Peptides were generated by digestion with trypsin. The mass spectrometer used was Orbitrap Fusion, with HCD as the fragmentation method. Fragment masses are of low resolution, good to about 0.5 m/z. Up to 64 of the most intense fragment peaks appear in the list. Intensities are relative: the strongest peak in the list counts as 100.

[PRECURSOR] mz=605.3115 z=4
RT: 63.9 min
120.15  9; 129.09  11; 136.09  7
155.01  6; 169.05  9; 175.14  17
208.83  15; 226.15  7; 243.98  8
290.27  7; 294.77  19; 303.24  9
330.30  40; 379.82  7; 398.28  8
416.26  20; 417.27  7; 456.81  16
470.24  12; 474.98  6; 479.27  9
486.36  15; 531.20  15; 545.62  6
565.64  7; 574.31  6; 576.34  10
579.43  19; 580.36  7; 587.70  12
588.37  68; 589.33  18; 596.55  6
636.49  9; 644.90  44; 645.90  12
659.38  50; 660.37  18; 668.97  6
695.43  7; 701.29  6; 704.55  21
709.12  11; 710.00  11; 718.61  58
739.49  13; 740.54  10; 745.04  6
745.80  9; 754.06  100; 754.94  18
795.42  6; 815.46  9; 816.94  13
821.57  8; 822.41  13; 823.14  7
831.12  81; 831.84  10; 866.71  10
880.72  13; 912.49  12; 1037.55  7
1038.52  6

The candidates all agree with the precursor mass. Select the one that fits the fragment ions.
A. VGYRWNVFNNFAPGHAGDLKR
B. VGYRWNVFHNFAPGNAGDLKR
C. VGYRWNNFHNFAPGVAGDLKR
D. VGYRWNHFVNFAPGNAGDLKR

Option C: VGYRWNNFHNFAPGVAGDLKR. b and y ions with a match: 14 for A, 15 for B, 24 for C and 16 for D.

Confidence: 0.99
Labelled peaks: 120.15 [immonium F], 129.09 [a2], 136.09 [immonium Y], 175.14 [y1], 208.83 [y3 2+], 294.77 [y5 2+], 303.24 [y2], 330.30 [y6 2+], 398.28 [y3-H2O], 416.26 [y3], 417.27 [y3 13C], 456.81 [y9 2+], 479.27 [b11 3+], 531.20 [y4], 587.70 [b9 2+ or b15 3+], 588.37 [y5], 589.33 [y5 13C], 644.90 [b10 2+], 659.38 [y6], 660.37 [y6 13C], 718.61 [b11 2+], 754.06 [b12 2+], 815.46 [y8], 831.12 [b14 2+], 880.72 [b15 2+], 912.49 [y9], 1037.55 [b8], 1038.52 [b8 13C]